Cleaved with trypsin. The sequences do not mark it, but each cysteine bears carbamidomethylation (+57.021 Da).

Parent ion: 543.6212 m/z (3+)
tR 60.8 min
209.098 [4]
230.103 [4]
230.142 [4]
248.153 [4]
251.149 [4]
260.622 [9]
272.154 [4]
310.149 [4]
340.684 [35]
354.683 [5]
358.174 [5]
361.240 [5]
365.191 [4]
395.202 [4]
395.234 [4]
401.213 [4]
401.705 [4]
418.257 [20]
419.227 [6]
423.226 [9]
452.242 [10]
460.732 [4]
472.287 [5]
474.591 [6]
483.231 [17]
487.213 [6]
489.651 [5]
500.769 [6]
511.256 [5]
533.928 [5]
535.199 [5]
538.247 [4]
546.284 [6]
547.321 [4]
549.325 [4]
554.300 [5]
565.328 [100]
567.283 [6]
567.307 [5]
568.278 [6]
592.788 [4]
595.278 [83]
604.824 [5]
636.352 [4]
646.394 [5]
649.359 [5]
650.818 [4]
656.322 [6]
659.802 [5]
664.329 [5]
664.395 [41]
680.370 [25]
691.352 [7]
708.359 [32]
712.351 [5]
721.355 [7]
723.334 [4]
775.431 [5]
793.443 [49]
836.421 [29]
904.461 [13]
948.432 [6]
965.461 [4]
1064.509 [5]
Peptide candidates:
1. TAHLDGLQEVFGLTK | almost certain
Elemental formula: C73H117N19O23
Calculated monoisotopic mass: 1627.8570 Da
Precursor mass error: -9.3 ppm
Peptide ends: one end was not made by the enzyme
Residues the ladder does not order: T1-H3, D5-G6, T14-K15
Interpreted peaks: y3 (361.240) | y4 (418.257) | y5 (565.328) | y6 (664.395) | y7 (793.443) | b3 (310.149) | b4 (423.226) | b6 (595.278) | b7 (708.359) | b7++ (354.683) | b8 (836.421) | b9 (965.461) | b9++ (483.231) | b13++ (691.352) | y5-H2O (547.321) | y7-H2O (775.431) | y8-NH3 (904.461) | y8-H2O++ (452.242) | b9-NH3 (948.432) | a4 (395.234) | a6 (567.283) | a7 (680.370) | internal-HL (251.149) | internal-FGLT (419.227)